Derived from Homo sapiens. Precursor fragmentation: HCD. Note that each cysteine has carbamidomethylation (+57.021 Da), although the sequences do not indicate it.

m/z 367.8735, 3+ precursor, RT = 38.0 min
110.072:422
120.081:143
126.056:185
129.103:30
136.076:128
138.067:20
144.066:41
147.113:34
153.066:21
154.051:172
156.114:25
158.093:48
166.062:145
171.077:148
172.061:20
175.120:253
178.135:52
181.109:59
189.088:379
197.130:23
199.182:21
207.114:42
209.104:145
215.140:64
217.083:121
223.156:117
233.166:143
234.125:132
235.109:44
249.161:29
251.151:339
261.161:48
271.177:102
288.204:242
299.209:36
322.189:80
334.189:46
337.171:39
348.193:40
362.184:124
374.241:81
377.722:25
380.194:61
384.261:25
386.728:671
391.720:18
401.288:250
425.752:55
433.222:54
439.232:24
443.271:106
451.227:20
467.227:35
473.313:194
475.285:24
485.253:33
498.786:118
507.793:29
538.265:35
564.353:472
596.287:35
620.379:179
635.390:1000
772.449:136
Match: SELHAYILR
Probability: 0.99
Formula: C50H80N14O14
Calculated mass: 1100.5978 Da
Precursor error: +0.7 ppm
Protein: Hemoglobin subunit zeta (HBZ, P02008)
Protein positions: 85-93
Order taken from the database: none
Labelled peaks:
mz,ion
110.072,imm. H
136.076,imm. Y
158.093,y1-NH3
175.120,y1
181.109,internal-HA-CO
189.088,a2
207.114,internal-AY-CO
209.104,internal-HA
217.083,b2
223.156,internal-LH-CO
235.109,internal-AY
251.151,internal-LH
271.177,y2-NH3
288.204,y2
322.189,internal-LHA
348.193,internal-AYI
362.184,internal-ELH-H2O
380.194,internal-ELH
384.261,y3-NH3
386.728,y6++
401.288,y3
439.232,a4
443.271,y7++
467.227,b4
485.253,internal-LHAY
498.786,y8-H2O++
507.793,y8++
538.265,b5
564.353,y4
635.390,y5
772.449,y6